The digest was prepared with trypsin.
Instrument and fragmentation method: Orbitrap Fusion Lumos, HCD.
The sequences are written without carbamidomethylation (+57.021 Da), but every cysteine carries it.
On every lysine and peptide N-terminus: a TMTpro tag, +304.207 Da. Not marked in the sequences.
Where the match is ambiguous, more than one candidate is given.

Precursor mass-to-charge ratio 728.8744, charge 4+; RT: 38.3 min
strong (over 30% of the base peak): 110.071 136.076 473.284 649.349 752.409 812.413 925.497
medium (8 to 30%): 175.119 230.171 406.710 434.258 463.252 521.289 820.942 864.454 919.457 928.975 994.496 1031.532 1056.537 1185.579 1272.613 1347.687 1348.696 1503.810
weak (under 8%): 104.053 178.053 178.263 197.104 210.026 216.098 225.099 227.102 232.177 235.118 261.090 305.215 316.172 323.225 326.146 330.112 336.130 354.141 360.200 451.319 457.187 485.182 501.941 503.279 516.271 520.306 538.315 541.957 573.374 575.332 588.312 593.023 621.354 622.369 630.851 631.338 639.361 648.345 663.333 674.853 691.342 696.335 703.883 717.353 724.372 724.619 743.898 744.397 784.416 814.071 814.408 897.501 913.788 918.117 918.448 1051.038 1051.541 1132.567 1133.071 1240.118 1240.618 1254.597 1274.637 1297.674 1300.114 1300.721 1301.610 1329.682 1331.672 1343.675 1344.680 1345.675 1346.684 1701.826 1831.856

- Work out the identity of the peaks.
  175.119 is y1, 360.200 is y3, 473.284 is y4, 588.312 is y5, 717.353 is y6, 575.332 is y7++, 639.361 is y8++, 703.883 is y9++, 1503.810 is y10, 752.409 is y10++, 501.941 is y10+++, 820.942 is y11++, 864.454 is y12++, 928.975 is y13++, 994.496 is y14++, 663.333 is y14+++, 1051.038 is y15++, 1132.567 is y16++, 1240.118 is y18++, 434.258 is b1, 521.289 is b2, 649.349 is b3, 812.413 is b4, 925.497 is b5, 1056.537 is b6, 1185.579 is b7, 1272.613 is b8, 814.071 is b15+++, 630.851 is y8-NH3++, 743.898 is y10-NH3++, 503.279 is b2-H2O, 631.338 is b3-H2O, 1254.597 is b8-H2O, 696.335 is b9-H2O++, 621.354 is a3, 784.416 is a4, 897.501 is a5, 724.372 is parent-H2O++++, 724.619 is parent-NH3++++, 197.104 is SH-CO internal, 216.098 is SQ internal, 225.099 is SH internal, 227.102 is PE internal, 235.118 is HP internal, 261.090 is ME internal, 336.130 is ESH-H2O internal, 354.141 is ESH internal, 485.182 is MESH internal, 1031.532 is PEQKED internal, 104.053 is M immonium, 110.071 is H immonium, 136.076 is Y immonium, 305.215 is whole tag, 744.397 is y10-NH3++ isotope, 814.408 is b15+++ isotope, 1051.541 is y15++ isotope, 1133.071 is y16++ isotope, 1240.618 is y18++ isotope

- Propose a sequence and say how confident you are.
  ESQYLMESHPEQKEDIGQR (prob. 99%)

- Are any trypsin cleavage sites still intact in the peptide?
  The count is 1, after K13.

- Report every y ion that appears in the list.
  y1, y3, y4, y5, y6, y7, y8, y9, y10, y11, y12, y13, y14, y15, y16 and y18.